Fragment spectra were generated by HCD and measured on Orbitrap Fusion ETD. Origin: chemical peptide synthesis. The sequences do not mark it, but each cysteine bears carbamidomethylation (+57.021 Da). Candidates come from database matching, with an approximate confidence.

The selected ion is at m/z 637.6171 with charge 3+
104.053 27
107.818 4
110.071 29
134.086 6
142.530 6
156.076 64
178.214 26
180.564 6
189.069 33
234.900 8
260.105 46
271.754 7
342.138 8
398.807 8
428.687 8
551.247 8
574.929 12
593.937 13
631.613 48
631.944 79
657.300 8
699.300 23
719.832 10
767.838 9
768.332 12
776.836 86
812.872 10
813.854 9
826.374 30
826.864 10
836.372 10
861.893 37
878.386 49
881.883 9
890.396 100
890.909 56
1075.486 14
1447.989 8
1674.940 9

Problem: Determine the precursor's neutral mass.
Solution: 1909.829 Da. Working: subtract the proton mass 1.00728 from the m/z, then multiply by 3.

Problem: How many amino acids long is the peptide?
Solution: Residue count: 17.

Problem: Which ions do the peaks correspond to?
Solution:
  104.053 M immonium
  110.071 H immonium
  156.076 y1+
  189.069 b2+
  260.105 b3+
  342.138 y3+
  551.247 y14+++
  574.929 y15+++
  593.937 y16+++
  631.613 precursor-H2O+++
  631.944 precursor-NH3+++
  657.300 b12++
  699.300 y6+
  767.838 y13-H2O++
  768.332 y13-NH3++
  776.836 y13++
  813.854 b15++
  826.374 y14++
  826.864 y14++ isotope
  836.372 y7+
  861.893 y15++
  878.386 b16++
  881.883 y16-NH3++
  890.396 b8+
  1075.486 b10+

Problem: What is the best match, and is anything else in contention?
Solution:
* MGAVSCRQGQHTQQGEH [99%]